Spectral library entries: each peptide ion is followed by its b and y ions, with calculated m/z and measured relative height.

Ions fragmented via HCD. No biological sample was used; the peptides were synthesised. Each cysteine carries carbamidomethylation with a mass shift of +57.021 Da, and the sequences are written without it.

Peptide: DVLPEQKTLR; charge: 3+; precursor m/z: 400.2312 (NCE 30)
[175.119,6] (y1);
[215.103,16] (b2);
[288.203,3] (y2);
[323.206,2] (y5++);
[387.727,4] (y6++);
[389.251,9] (y3);
[436.253,100] (y7++);
[492.795,24] (y8++);
[517.346,10] (y4);
[645.404,26] (y5);
[774.447,23] (y6);
[871.500,9] (y7)

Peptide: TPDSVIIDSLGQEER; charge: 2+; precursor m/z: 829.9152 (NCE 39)
[175.119,39] (y1);
[199.108,20] (b2);
[304.162,27] (y2);
[314.135,30] (b3);
[401.167,37] (b4);
[433.204,4] (y3);
[500.235,13] (b5);
[561.263,4] (y4);
[613.319,5] (b6);
[618.284,19] (y5);
[731.368,10] (y6);
[818.400,100] (y7);
[933.427,49] (y8);
[1046.511,73] (y9);
[1159.595,72] (y10);
[1258.664,14] (y11);
[1345.696,13] (y12);
[1460.723,8] (y13)

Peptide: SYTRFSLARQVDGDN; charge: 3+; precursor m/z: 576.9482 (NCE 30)
[133.061,42] (y1);
[248.088,4] (y2);
[251.103,3] (b2);
[305.109,2] (y3);
[371.680,1] (b6++);
[420.136,1] (y4);
[508.251,2] (b4);
[541.791,5] (b9++);
[605.820,10] (b10++);
[655.354,19] (b11++);
[712.868,40] (b12++);
[739.871,6] (y13++);
[741.378,19] (b13++);
[742.352,9] (b6);
[798.892,100] (b14++);
[855.436,3] (b7);
[874.401,2] (y8)

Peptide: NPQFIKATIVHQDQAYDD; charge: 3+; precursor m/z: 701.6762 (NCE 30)
[134.045,57] (y1);
[212.103,9] (b2);
[249.072,100] (y2);
[340.162,18] (b3);
[412.135,11] (y3);
[487.230,22] (b4);
[600.314,15] (b5);
[625.356,4] (b11++);
[689.385,9] (b12++);
[728.409,4] (b6);
[746.899,32] (b13++);
[810.928,54] (b14++);
[846.447,61] (b15++);
[900.494,4] (b8);
[927.979,12] (b16++);
[1112.646,6] (b10);
[1249.705,7] (b11)

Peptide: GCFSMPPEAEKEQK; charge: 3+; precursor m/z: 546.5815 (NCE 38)
[147.113,14] (y1);
[218.059,40] (b2);
[275.171,7] (y2);
[365.128,2] (b3);
[366.698,1] (y6++);
[404.214,4] (y3);
[431.219,2] (y7++);
[479.746,37] (y8++);
[528.272,100] (y9++);
[532.309,11] (y4);
[593.792,2] (y10++);
[637.308,1] (y11++);
[661.352,6] (y5);
[732.389,16] (y6);
[861.431,10] (y7);
[958.484,46] (y8);
[1055.537,31] (y9)

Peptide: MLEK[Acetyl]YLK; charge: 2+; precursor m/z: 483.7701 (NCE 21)
[147.113,11] (y1);
[245.132,38] (b2);
[260.197,4] (y2);
[361.708,2] (y5++);
[374.174,4] (b3);
[418.250,9] (y6++);
[423.260,5] (y3);
[544.280,3] (b4);
[593.366,14] (y4);
[707.343,4] (b5);
[722.408,100] (y5);
[820.427,5] (b6);
[835.492,46] (y6)

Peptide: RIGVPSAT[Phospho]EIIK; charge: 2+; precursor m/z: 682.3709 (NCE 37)
[147.113,100] (y1);
[260.197,92] (y2);
[327.214,8] (b3);
[373.281,7] (y3);
[426.282,64] (b4);
[502.324,9] (y4);
[610.367,15] (b6);
[681.404,23] (b7);
[991.461,9] (b9);
[1104.545,8] (b10)

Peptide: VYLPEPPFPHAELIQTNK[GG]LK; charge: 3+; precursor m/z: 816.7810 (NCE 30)
[147.113,3] (y1);
[260.197,2] (y2);
[263.139,66] (b2);
[376.223,5] (b3);
[502.335,2] (y3);
[699.371,2] (b6);
[704.899,2] (y11++);
[717.425,8] (y5);
[753.425,6] (y12++);
[802.430,2] (b14++);
[845.484,8] (y6);
[875.486,7] (y14++);
[924.012,100] (y15++);
[958.568,4] (y7);
[988.534,2] (y16++);
[1037.060,27] (y17++);
[1071.652,2] (y8);
[1093.602,5] (y18++);
[1200.695,2] (y9);
[1505.844,5] (y12)

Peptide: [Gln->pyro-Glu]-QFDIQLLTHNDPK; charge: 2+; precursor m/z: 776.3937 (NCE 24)
[147.113,4] (y1);
[244.166,100] (y2);
[359.193,2] (y3);
[374.135,4] (b3);
[473.235,4] (y4);
[487.219,17] (b4);
[533.288,6] (y9++);
[589.830,11] (y10++);
[610.294,10] (y5);
[615.277,18] (b5);
[647.344,3] (y11++);
[711.342,27] (y6);
[728.361,22] (b6);
[824.426,24] (y7);
[841.445,5] (b7);
[937.510,18] (y8);
[942.493,3] (b8);
[1065.569,11] (y9);
[1079.552,3] (b9);
[1193.595,2] (b10);
[1308.622,71] (b11)

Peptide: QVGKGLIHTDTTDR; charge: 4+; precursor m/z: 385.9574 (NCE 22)
[175.119,40] (y1);
[196.100,10] (y3++);
[228.134,6] (b2);
[246.624,6] (y4++);
[285.156,1] (b3);
[290.146,100] (y2);
[350.529,3] (b10+++);
[354.662,10] (y6++);
[357.852,3] (y9+++);
[391.194,79] (y3);
[417.253,4] (b8++);
[419.558,7] (y11+++);
[423.191,26] (y7++);
[438.565,84] (y12+++);
[456.237,3] (b13+++);
[467.777,4] (b9++);
[471.588,41] (y13+++);
[479.733,47] (y8++);
[492.241,59] (y4);
[525.291,3] (b10++);
[536.275,10] (y9++);
[564.786,60] (y10++);
[607.268,29] (y5);
[628.833,3] (y11++);
[657.344,9] (y12++);
[708.316,34] (y6);
[845.375,3] (y7)